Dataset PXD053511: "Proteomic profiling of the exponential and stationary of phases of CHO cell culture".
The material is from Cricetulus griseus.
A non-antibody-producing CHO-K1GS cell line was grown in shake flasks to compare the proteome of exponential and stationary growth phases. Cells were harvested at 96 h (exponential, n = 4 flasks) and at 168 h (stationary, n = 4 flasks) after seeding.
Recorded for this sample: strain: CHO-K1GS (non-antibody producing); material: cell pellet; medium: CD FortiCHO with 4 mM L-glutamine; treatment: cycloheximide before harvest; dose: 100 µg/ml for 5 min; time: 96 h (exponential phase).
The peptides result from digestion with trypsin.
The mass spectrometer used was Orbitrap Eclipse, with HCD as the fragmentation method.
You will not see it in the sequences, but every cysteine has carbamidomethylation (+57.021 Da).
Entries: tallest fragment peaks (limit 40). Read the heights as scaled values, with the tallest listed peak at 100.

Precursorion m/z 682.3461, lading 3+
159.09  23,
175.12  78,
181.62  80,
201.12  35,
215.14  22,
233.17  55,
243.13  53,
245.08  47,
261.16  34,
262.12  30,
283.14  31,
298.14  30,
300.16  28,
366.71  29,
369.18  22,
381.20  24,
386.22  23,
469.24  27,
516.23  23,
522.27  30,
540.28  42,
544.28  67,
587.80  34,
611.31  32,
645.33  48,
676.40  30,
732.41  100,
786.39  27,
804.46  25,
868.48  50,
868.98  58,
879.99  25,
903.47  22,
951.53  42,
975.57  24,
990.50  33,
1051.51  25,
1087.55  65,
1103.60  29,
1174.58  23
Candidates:
#1 ADLESLLESPSGNPLNFNK - 99%
Modified residues: none
Formula: C89H141N23O32
Monoisotopic mass: 2044.0113 Da
Share of listed intensity explained: 34%
Bond coverage: 9 of 18
Precursor neutral mass: 2044.016 Da
Stretches of unproven order: A1-L3, E4-S5, L6-E8, G12-N13, P14-L15, N16-F17, N18-K19
Annotation: 261.16 (y2 +NK), 522.27 (y4 +NF), 732.41 (y6 +PL), 366.71 (y6++), 903.47 (y8 +GN), 990.50 (y9 +S), 1087.55 (y10 +P), 544.28 (y10++), 1174.58 (y11 +S), 587.80 (y11++), 300.16 (b3 +ADL), 516.23 (b5 +ES), 611.31 (b6-H2O)